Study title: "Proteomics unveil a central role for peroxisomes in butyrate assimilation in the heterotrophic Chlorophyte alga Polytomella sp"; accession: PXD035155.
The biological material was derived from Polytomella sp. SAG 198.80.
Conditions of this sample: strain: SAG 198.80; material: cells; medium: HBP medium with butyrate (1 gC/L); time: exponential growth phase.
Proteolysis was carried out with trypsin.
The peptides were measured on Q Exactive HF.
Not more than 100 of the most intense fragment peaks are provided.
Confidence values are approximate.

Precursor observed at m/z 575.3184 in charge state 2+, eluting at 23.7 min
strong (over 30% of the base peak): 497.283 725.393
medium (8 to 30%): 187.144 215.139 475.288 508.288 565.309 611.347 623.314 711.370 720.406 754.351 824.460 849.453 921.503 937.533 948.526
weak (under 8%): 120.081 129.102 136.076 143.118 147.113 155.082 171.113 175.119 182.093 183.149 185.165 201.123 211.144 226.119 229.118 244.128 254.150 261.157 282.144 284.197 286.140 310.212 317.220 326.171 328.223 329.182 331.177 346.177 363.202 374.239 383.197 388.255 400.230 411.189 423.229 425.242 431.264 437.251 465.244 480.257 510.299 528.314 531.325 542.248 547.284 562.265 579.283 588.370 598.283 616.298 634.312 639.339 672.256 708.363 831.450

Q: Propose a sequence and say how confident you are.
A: DIPIVDPPQR (prob. 99%)

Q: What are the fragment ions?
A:
y1	175.119
a2	201.123
b2	229.118
int(PIV)	310.212
b3	326.171
y3	400.230
int(PIVD)	425.242
y4-NH3	480.257
y4	497.283
y6	711.370
y7	824.460

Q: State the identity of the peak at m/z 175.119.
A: The ion y1 accounts for m/z 175.119: the last residue (R), charge 1+.

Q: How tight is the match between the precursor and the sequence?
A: The deviation from the calculated m/z of 575.3168 is +2.8 ppm.

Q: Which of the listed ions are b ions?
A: b2 and b3.